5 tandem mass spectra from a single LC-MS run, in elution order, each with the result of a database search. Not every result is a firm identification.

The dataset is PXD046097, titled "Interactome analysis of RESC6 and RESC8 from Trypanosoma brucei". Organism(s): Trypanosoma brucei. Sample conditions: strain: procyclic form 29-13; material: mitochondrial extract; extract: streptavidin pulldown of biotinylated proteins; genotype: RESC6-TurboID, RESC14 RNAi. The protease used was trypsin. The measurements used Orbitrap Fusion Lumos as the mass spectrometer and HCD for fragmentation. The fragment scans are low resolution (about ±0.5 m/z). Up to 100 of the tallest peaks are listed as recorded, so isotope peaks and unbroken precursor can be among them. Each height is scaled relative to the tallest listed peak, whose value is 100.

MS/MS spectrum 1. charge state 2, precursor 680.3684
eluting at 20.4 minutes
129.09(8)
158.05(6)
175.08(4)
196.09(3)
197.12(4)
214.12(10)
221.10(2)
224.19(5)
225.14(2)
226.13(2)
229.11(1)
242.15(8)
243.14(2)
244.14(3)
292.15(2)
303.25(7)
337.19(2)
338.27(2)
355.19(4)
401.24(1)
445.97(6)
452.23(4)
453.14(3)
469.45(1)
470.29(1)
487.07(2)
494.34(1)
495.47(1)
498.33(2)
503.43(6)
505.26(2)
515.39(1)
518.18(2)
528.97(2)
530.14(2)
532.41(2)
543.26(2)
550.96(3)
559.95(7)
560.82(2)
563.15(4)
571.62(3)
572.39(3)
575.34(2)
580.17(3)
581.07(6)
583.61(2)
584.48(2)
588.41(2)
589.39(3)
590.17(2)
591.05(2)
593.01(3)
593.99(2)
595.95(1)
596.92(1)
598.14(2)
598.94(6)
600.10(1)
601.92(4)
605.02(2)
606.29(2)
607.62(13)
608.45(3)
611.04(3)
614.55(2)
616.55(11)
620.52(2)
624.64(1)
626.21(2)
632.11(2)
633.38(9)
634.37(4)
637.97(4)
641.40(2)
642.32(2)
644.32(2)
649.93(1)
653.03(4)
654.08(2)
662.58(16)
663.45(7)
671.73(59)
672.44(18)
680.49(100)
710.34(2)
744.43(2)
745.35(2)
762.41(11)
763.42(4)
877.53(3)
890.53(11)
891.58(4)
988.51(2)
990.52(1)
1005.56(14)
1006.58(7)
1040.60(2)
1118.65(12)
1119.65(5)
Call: RSEKDEQNLLK
Confidence in the match: 70%
Close rivals: none of these 30%
Interpreted peaks:
- precursor-H2O^2, 671.73
- b10^2, 607.62
- b5, 616.55
- a1 or y1-H2O, 129.09
- y2-H2O, 242.15
- b2, 244.14
- b2-H2O, 226.13
- b6, 745.35
- y6, 744.43

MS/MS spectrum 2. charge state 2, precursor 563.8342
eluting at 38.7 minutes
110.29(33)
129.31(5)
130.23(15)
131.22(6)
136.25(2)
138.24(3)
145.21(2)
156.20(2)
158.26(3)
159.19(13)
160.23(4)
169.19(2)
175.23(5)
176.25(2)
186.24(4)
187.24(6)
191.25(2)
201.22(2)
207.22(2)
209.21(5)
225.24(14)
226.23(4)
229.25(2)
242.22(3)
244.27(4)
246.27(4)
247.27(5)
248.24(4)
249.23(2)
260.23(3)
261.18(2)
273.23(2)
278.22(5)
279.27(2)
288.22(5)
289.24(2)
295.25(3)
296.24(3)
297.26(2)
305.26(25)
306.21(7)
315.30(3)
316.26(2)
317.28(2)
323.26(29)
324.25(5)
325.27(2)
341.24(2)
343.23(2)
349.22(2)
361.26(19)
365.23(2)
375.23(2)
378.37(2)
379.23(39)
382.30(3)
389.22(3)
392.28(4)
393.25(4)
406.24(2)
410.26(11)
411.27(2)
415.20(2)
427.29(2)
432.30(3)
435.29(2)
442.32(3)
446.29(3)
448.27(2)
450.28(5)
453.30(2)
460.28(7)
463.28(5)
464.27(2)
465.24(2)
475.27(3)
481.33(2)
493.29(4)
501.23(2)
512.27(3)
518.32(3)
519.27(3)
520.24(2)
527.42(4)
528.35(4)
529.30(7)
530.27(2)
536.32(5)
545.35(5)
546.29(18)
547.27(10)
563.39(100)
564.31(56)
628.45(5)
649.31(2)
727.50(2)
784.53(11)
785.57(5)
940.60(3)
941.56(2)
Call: none found

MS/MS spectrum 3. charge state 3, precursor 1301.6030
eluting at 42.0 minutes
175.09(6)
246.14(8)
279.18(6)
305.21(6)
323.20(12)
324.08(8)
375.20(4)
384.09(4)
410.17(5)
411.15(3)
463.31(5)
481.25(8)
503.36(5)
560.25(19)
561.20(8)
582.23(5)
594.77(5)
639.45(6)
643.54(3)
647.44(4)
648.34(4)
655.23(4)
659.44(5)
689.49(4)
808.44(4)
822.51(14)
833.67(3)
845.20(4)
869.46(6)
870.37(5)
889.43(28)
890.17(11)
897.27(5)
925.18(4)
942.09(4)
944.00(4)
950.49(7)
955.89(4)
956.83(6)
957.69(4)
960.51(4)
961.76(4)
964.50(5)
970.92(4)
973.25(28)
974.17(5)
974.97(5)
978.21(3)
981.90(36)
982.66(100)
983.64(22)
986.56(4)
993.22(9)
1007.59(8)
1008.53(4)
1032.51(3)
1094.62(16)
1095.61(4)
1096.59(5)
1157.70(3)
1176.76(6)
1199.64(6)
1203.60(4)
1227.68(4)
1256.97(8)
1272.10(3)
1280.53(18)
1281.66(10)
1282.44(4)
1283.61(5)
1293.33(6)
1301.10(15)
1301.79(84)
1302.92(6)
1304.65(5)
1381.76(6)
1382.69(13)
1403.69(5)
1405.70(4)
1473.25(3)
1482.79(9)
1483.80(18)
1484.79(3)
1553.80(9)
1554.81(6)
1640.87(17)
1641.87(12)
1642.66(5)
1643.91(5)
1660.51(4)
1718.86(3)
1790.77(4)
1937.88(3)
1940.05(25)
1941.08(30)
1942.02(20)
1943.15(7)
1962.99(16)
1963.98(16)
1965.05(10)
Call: not identified

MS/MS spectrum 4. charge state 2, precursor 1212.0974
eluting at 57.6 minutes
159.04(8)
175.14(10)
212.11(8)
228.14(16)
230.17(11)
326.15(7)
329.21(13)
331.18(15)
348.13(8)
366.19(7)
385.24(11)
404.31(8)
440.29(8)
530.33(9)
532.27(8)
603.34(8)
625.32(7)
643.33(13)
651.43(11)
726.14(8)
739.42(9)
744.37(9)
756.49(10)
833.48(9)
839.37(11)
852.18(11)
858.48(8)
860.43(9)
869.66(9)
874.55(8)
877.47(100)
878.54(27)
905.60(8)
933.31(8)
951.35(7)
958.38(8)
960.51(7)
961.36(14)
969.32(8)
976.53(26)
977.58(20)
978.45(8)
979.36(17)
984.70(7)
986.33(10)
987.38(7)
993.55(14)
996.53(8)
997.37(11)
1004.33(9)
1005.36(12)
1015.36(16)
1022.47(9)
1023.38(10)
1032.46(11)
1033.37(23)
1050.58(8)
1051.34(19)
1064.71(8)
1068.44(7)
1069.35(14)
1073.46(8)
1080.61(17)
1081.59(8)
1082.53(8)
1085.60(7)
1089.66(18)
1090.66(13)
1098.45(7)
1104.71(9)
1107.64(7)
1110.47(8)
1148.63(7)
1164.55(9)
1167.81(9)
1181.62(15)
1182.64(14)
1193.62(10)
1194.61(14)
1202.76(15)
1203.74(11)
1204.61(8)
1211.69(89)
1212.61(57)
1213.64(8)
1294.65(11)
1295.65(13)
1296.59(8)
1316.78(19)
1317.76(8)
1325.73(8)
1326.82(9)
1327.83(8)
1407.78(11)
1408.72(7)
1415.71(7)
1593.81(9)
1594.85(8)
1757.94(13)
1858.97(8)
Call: MAQSFTGGNNVNLLVPEGQFGSR
Confidence in the match: 99%
Close rivals: -
Interpreted peaks:
- y8, 877.47
- y8 M+1, 878.54
- y9, 976.53
- y9 M+1, 977.58
- y12, 1316.78
- y10, 1089.66
- y11, 1202.76
- b3, 331.18
- y10 M+1, 1090.66
- y17, 1757.94
- y6, 651.43
- y11 M+1, 1203.74
- a12, 1193.62
- y1 or a2, 175.14
- y8-NH3, 860.43
- y12 M+1, 1317.76
- y18, 1858.97
- y13, 1415.71
- b11, 1107.64

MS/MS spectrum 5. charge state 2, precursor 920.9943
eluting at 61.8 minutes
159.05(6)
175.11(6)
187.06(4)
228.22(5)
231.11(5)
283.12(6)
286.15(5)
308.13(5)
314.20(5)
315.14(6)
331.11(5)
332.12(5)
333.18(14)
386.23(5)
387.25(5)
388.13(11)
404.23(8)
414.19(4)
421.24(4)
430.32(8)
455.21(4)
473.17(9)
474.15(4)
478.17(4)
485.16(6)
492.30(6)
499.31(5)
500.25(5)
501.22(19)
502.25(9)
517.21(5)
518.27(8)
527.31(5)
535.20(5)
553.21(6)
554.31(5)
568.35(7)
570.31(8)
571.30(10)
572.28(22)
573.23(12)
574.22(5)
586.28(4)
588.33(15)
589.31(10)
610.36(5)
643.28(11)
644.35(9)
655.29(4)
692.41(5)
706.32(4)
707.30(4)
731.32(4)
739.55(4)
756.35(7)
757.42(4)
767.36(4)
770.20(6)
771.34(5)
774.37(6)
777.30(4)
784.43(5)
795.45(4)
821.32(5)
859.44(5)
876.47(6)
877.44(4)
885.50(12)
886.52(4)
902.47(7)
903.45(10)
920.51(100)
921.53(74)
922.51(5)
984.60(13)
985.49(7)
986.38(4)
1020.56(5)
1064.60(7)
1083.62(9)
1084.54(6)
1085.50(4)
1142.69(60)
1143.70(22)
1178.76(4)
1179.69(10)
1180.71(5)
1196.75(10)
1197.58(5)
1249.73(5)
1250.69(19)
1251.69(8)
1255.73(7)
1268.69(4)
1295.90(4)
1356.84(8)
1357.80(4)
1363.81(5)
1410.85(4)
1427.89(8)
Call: DAVQATLPSVATAADALAR
Confidence in the match: 98%
Close rivals: -
Interpreted peaks:
- y12, 1142.69
- y12 M+1, 1143.70
- y12^2, 572.28
- y4, 430.32
- y15, 1427.89
- y14, 1356.84
- y13, 1255.73
- b6-H2O, 568.35
- y1, 175.11
- a2, 159.05
- b5, 485.16
- a4, 386.23
- y9, 859.44
- y5-H2O, 527.31
- y2-H2O, 228.22
- b3, 286.15
- y15-NH3, 1410.85
- y14 M+1, 1357.80
- b2, 187.06
- b4, 414.19
- a14, 1268.69
- b6, 586.28